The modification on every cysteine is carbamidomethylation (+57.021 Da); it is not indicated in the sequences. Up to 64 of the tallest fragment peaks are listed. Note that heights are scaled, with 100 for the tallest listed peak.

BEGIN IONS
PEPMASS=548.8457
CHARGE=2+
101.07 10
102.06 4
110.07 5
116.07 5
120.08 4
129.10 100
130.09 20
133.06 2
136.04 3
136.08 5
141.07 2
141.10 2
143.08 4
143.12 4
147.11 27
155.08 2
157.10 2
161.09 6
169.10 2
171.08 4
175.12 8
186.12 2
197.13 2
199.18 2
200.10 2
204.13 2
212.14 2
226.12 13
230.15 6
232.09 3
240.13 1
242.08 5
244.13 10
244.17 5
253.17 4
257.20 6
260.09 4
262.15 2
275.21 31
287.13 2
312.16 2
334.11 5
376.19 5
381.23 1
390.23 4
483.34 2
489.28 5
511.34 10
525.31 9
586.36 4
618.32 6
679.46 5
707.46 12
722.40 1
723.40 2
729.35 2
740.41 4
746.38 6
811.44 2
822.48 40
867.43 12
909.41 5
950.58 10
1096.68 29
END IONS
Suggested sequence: IRQLPVDKK [98%]
PTMs: none
Protein: pre-rRNA 2'-O-ribose RNA methyltransferase FTSJ3 (Ftsj3, Q9DBE9)
Protein positions: 705-713
Species: Mus musculus
Order taken from the database: I1-L4, P5-V6
Annotation:
ion	m/z
imm Q	101.07
y(1)-H2O	129.10
y(1)-NH3	130.09
y(1)	147.11
b(2)-NH3	253.17
y(2)-H2O	257.20
y(2)	275.21
int(PVD)	312.16
b(3)-NH3	381.23
y(3)	390.23
a(4)	483.34
b(4)	511.34
y(5)	586.36
a(6)	679.46
b(6)	707.46
b(7)	822.48
b(8)	950.58
precursor	1096.68

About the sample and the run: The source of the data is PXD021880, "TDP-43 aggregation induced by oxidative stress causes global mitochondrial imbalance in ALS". This one is from Mus musculus. Digest: trypsin. Mass spectrometer used: Q Exactive HF. Fragment m/z values are singly charged equivalents where a charge could be assigned, and as recorded otherwise.